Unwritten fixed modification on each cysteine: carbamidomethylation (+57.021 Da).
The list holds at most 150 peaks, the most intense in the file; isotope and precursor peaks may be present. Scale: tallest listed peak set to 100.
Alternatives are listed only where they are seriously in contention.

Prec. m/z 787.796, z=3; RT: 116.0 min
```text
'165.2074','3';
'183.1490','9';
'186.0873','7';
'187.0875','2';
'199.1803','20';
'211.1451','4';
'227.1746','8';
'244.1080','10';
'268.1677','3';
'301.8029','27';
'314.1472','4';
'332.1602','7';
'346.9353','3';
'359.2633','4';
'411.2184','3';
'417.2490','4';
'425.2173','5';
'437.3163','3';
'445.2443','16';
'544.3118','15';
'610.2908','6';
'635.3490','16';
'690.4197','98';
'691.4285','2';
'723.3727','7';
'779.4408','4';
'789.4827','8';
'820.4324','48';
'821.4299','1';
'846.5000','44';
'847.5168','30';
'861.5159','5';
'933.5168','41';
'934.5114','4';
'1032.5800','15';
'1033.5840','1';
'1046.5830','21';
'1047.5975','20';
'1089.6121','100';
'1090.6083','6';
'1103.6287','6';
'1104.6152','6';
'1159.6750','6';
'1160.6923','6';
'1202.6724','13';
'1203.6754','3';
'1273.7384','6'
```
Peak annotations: 359.26 y3 +LVK, 690.42 y6 +PSF, 789.48 y7 +V, 846.50 y8 +G, 1032.58 y9 +W, 1089.61 y10 +G, 1202.67 y11 +L, 227.17 b2 +LI, 437.32 b4 +PI, 861.52 b10, 1046.58 b12 +GQ, 1159.68 b13 +I, 199.18 a2, 183.15 int. IP-28, 186.09 int. GQ, 211.15 int. IP, 244.11 int. GW, 314.15 int. PSF-18, 332.16 int. PSF, 445.24 int. PSFL, 544.31 int. PSFLV, 691.43 y6 iso1, 1033.58 y9 iso1, 1090.61 y10 iso1, 1203.68 y11 iso1
Peptide: LIPIGPGGGVGQILGWGVPSFLVK [highly likely, 90%]
Cleavages seen: 11 of 23
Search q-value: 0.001

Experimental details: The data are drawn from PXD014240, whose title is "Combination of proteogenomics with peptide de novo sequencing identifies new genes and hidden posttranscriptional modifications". Organism of origin: Sordaria macrospora. The sample: strain: R19027 (wild type); genotype: wild type; genome: PRJNA391581; material: mycelium; time: 7 days; medium: BMM liquid medium; method: trypsin digestion, pH 8. Proteins were subjected to digestion with trypsin.